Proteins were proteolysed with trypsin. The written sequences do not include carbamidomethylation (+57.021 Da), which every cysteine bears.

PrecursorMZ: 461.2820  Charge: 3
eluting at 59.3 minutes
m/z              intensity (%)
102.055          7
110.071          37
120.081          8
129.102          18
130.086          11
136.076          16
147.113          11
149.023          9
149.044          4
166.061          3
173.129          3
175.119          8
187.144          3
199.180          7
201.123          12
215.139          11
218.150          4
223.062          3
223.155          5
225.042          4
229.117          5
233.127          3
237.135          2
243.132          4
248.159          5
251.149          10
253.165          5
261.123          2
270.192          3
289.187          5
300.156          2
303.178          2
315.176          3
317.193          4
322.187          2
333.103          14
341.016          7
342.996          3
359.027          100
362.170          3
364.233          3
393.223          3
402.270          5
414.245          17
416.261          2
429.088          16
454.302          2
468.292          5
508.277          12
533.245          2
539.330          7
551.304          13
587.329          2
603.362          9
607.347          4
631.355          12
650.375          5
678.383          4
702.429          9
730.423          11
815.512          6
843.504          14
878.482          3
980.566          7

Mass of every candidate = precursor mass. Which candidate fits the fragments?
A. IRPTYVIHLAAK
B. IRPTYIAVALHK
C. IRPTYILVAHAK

The answer is IRPTYVIHLAAK, option A. Totals of matched b and y ions: 11 for A, 4 for B and 5 for C.

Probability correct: 99%
Peak labels: 147.113: y1+, 218.150: y2+, 289.187: y3+, 402.270: y4+, 539.330: y5+, 270.192: b2+, 468.292: b4+, 631.355: b5+, 730.423: b6+, 843.504: b7+, 980.566: b8+, 129.102: y1-H2O+, 130.086: y1-NH3+, 201.123: y2-NH3+, 253.165: b2-NH3+, 175.119: b3-H2O++, 603.362: a5+, 702.429: a6+, 815.512: a7+, 322.187: int. HLA, 362.170: int. PTY, 364.233: int. IHL, 393.223: int. HLAA, 110.071: imm(H), 136.076: imm(Y)